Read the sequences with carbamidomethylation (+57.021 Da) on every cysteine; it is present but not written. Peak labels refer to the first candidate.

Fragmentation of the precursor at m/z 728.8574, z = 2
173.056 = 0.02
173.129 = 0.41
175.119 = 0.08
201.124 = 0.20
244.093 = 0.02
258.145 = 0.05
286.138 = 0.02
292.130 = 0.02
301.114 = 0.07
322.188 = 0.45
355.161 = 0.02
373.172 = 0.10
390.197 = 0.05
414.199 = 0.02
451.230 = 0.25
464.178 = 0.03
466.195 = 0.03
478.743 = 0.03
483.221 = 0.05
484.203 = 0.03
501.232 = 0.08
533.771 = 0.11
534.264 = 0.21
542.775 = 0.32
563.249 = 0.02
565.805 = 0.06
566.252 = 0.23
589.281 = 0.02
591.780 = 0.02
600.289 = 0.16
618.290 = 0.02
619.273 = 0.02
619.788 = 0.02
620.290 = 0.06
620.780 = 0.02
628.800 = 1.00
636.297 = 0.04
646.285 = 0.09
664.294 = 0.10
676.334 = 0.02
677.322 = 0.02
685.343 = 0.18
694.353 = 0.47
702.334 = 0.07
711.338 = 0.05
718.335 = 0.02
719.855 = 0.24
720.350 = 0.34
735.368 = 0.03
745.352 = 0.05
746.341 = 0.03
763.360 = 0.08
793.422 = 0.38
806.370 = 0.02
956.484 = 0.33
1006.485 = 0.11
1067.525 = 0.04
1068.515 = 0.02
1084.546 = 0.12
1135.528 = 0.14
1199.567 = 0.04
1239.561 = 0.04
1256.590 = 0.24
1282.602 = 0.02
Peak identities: 175.119 y1 +R, 322.188 y2 +F, 451.230 y3 +E, 566.252 y4 +D, 694.353 y5 +K, 793.422 y6 +V, 956.484 y7 +Y, 478.743 y7++, 1084.546 y8 +Q, 542.775 y8++, 1199.567 y9 +D, 600.289 y9++, 1256.590 y10 +G, 628.800 y10++, 685.343 y11++ +L, 201.124 b2 +SL, 258.145 b3 +G, 373.172 b4 +D, 501.232 b5 +Q, 664.294 b6 +Y, 763.360 b7 +V, 1006.485 b9 +KD, 1135.528 b10 +E, 1282.602 b11 +F, 677.322 y5-NH3, 1067.525 y8-NH3, 533.771 y8-H2O++, 534.264 y8-NH3++, 591.780 y9-NH3++, 1239.561 y10-NH3, 620.290 y10-NH3++, 355.161 b4-H2O, 483.221 b5-H2O, 484.203 b5-NH3, 646.285 b6-H2O, 745.352 b7-H2O, 746.341 b7-NH3, 173.129 a2, 636.297 a6, 735.368 a7, 719.855 precursor-H2O++, 720.350 precursor-NH3++, 173.056 internal GD, 244.093 internal DQ, 286.138 internal LGD, 292.130 internal QY, 301.114 internal GDQ, 414.199 internal LGDQ, 464.178 internal GDQY
Proposed sequence: SLGDQYVKDEFR, confident
PTMs: none | Elemental formula: C64H97N17O22 | Precursor mass error: +0.6 ppm | Share of listed intensity explained: 94% | Bonds covered: 11 of 11 | Stretches of unproven order: none

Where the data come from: The sample: run type: standard. Fragmented using HCD. The peptides are synthetic standards.